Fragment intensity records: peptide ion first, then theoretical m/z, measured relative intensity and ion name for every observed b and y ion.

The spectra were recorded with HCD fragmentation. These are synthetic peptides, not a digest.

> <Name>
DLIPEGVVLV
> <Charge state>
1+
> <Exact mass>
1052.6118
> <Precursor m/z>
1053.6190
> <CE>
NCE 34
peak_mz;height;ion
229.118;39.01;b2
231.170;9.82;y2
342.202;14.14;b3
625.319;11.38;b6
712.424;100.00;y7
724.388;32.71;b7
823.456;24.99;b8
825.508;4.48;y8

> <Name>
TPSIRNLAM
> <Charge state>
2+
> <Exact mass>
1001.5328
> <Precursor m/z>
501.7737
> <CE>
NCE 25
peak_mz;height;ion
150.058;48.97;y1
199.108;24.30;b2
221.095;21.20;y2
286.140;4.03;b3
391.730;35.77;b7++
402.723;2.28;y7++
427.248;66.60;b8++
451.250;100.00;y8++
555.325;3.05;b5
604.324;12.45;y5
669.368;5.17;b6
717.408;10.11;y6
782.452;27.12;b7
804.440;62.60;y7
853.489;39.58;b8
901.492;10.22;y8

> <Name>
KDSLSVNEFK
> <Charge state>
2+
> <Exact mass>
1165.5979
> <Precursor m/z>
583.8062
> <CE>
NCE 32
peak_mz;height;ion
147.113;57.73;y1
244.129;41.74;b2
294.181;100.00;y2
331.161;12.98;b3
372.698;1.43;b7++
423.224;14.68;y3
437.219;4.26;b8++
444.245;9.21;b4
531.277;7.35;b5
537.267;41.38;y4
630.346;13.60;b6
636.335;21.13;y5
723.367;68.69;y6
744.389;14.00;b7
836.451;21.75;y7
873.431;32.54;b8
923.483;75.36;y8
1020.500;17.97;b9
1038.510;99.41;y9

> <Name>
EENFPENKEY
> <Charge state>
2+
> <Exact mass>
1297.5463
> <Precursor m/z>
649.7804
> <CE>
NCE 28
peak_mz;height;ion
182.081;14.05;y1
259.092;14.76;b2
311.124;1.14;y2
373.135;22.24;b3
390.182;9.95;y6++
439.219;7.48;y3
463.716;3.38;y7++
520.204;7.32;b4
553.262;9.89;y4
559.243;0.86;b9++
682.304;4.35;y5
779.357;100.00;y6
860.342;0.84;b7
926.425;11.76;y7
988.437;0.97;b8
1040.468;9.58;y8
1117.480;6.04;b9
1169.511;0.73;y9

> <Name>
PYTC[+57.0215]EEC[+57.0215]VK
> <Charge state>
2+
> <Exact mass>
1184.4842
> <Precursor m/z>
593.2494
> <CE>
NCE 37
peak_mz;height;ion
147.113;30.59;y1
246.181;17.29;y2
261.123;42.43;b2
362.171;15.22;b3
406.212;61.67;y3
412.667;2.08;y6++
463.191;6.50;y7++
522.202;5.83;b4
535.254;35.96;y4
651.244;9.48;b5
664.297;28.27;y5
780.287;7.39;b6
824.328;49.44;y6
925.375;100.00;y7
1088.439;50.49;y8

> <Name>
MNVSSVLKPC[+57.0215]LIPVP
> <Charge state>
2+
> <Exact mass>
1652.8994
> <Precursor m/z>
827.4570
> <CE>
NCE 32
peak_mz;height;ion
116.071;64.94;y1
246.091;100.00;b2
312.192;64.99;y3
345.159;43.16;b3
618.292;20.78;b6
731.376;16.04;b7
1229.638;41.97;b11
1342.722;52.88;b12

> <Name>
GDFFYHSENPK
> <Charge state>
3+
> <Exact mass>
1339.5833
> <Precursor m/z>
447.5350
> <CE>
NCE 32
peak_mz;height;ion
147.113;7.75;y1
173.056;30.54;b2
244.166;46.02;y2
320.124;2.90;b3
356.175;100.00;y6++
358.208;15.36;y3
437.706;61.43;y7++
487.251;9.34;y4
511.241;53.03;y8++
574.283;86.87;y5
584.775;26.88;y9++
642.288;1.12;y10++
711.342;62.45;y6
874.405;31.81;y7
1021.474;4.23;y8

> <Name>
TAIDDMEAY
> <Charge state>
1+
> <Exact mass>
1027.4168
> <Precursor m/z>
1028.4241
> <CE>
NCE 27
peak_mz;height;ion
173.092;66.41;b2
182.081;15.97;y1
253.118;14.28;y2
286.176;41.06;b3
382.161;9.75;y3
401.203;57.37;b4
513.201;13.18;y4
516.230;100.00;b5
628.228;1.52;y5
647.271;67.97;b6
743.255;1.84;y6
776.313;57.08;b7
847.350;33.33;b8
856.339;4.26;y7

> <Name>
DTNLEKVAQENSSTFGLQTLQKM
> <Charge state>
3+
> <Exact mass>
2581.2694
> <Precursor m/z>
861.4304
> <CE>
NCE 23
peak_mz;height;ion
150.058;11.54;y1
217.082;6.59;b2
278.153;100.00;y2
331.125;15.94;b3
406.212;41.97;y3
444.209;16.87;b4
500.259;6.70;b9++
519.296;23.33;y4
533.292;16.75;y9++
564.780;13.79;b10++
573.251;16.04;b5
583.816;11.39;y10++
620.344;46.90;y5
621.802;18.25;b11++
627.332;7.66;y11++
665.318;63.96;b12++
670.848;4.84;y12++
701.346;5.55;b6
708.834;5.11;b13++
727.869;4.45;y13++
748.402;30.98;y6
759.358;6.40;b14++
792.390;5.04;y14++
800.415;21.97;b7
832.892;5.22;b15++
856.420;24.17;y15++
871.452;26.27;b8
917.945;17.50;b17++
918.508;71.97;y8
981.974;13.64;b18++
999.511;21.84;b9
1005.520;4.70;y18++
1032.498;15.22;b19++
1065.576;40.43;y9
1070.041;8.70;y19++
1089.040;10.06;b20++
1126.583;5.15;y20++
1128.553;12.52;b10
1153.069;23.47;b21++
1166.624;17.37;y10
1183.605;5.21;y21++
1242.596;7.22;b11
1253.656;12.13;y11
1329.628;5.34;b12
1340.688;4.35;y12

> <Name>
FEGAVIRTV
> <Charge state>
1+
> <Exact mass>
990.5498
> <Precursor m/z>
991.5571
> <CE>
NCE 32
peak_mz;height;ion
219.134;2.89;y2
277.118;11.16;b2
334.140;22.33;b3
375.235;4.71;y3
405.177;45.97;b4
488.319;5.61;y4
504.245;34.81;b5
617.329;7.95;b6
658.425;3.03;y6
715.446;100.00;y7
773.430;37.92;b7
874.478;9.52;b8

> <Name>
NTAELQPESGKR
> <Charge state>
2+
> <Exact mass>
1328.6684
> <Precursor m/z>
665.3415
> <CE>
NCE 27
peak_mz;height;ion
175.119;5.32;y1
216.098;32.91;b2
287.135;10.82;b3
303.214;0.56;y2
337.185;0.38;y6++
360.235;2.20;y3
401.214;0.47;y7++
416.178;32.30;b4
447.267;5.70;y4
457.756;2.19;y8++
522.278;4.36;y9++
529.262;16.11;b5
557.796;22.03;y10++
576.310;1.60;y5
608.320;9.38;y11++
657.320;29.15;b6
673.363;100.00;y6
754.373;0.23;b7
801.421;30.52;y7
883.416;0.59;b8
914.505;23.49;y8
970.448;0.24;b9
1043.548;16.35;y9
1114.585;14.04;y10
1155.564;0.32;b11
1215.633;0.22;y11

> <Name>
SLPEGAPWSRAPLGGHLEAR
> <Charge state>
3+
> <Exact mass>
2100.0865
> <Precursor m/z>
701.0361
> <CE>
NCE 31
peak_mz;height;ion
175.119;5.68;y1
201.123;11.67;b2
246.156;11.93;y2
298.176;1.51;b3
313.174;1.31;y5++
370.196;2.14;y7++
375.199;0.99;y3
427.219;0.88;b4
475.264;3.68;y9++
488.283;1.81;y4
555.277;1.67;b6
588.833;1.38;y11++
625.342;1.06;y5
632.349;3.55;y12++
652.330;0.96;b7
682.363;1.42;y6
725.389;4.57;y13++
739.385;4.91;y7
773.916;100.00;y14++
809.434;7.86;y15++
837.945;59.43;y16++
852.469;1.71;y8
902.466;30.82;y17++
949.521;4.36;y9
950.992;60.58;y18++
1020.559;1.45;y10

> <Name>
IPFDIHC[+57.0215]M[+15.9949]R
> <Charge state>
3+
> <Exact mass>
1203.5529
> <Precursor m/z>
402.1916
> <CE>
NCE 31
peak_mz;height;ion
175.119;13.68;y1
211.144;2.57;b2
310.126;53.47;y4++
322.154;3.25;y2
366.668;54.93;y5++
424.181;31.98;y6++
473.239;15.05;b4
482.185;49.98;y3
497.715;100.00;y7++
546.242;65.97;y8++
619.244;57.47;y4
732.328;26.76;y5
847.355;44.09;y6
994.423;18.36;y7

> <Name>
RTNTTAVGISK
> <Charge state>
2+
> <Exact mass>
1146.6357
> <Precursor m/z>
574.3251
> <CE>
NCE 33
peak_mz;height;ion
147.113;44.36;y1
234.145;100.00;y2
287.651;1.82;b5++
323.169;3.88;b6++
347.229;7.63;y3
372.199;2.23;b3
372.704;2.45;b7++
401.214;3.59;b8++
404.250;17.96;y4
473.247;3.25;b4
501.272;1.20;b10++
503.319;3.79;y5